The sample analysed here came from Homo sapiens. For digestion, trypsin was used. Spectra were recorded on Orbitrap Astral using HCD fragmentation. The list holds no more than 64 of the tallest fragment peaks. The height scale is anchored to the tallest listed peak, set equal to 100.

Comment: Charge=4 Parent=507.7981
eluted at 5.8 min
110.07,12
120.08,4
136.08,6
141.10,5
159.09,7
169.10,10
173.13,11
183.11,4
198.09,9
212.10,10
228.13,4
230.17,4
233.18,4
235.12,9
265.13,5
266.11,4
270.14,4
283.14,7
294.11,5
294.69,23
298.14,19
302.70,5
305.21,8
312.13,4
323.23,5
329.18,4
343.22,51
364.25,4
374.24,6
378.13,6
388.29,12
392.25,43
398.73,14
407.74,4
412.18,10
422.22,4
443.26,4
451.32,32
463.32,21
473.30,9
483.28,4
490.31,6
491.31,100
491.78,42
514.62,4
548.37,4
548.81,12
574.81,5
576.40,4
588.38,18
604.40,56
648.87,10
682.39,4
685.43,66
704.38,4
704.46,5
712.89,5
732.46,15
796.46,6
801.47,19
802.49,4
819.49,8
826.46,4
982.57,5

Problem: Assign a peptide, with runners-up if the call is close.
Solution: [TMTpro]-SVLQSINPAEPHK[TMTpro] [0.99]

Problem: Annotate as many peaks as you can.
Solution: {"110.07": "H immonium", "141.10": "int. PA-CO", "169.10": "int. PA", "212.10": "int. NP", "228.13": "int. IN", "235.12": "int. PH", "283.14": "int. NPA", "294.69": "y2 2+", "298.14": "int. PAE", "305.21": "tag ion", "329.18": "int. LQS", "343.22": "y3 2+", "364.25": "a1", "392.25": "b1", "398.73": "y4-H2O 2+", "407.74": "y4 2+", "412.18": "int. NPAE", "443.26": "y5 2+", "451.32": "y1", "463.32": "a2", "473.30": "b2-H2O", "483.28": "y6-NH3 2+", "491.31": "b2", "491.78": "y6 2+", "548.81": "y7 2+", "576.40": "a3", "588.38": "y2", "604.40": "b3", "648.87": "y9 2+", "685.43": "y3", "704.38": "y10-NH3 2+", "704.46": "a4", "712.89": "y10 2+", "732.46": "b4", "796.46": "y4-H2O", "801.47": "b5-H2O", "819.49": "b5", "982.57": "y6"}

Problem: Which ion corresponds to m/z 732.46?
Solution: mz=732.46; ion=b4; description=the first 4 residues (SVLQ), charge 1+

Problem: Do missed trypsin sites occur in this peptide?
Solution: No missed sites.

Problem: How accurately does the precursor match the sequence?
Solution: The error is -1.4 ppm, given a calculated m/z of 507.7988.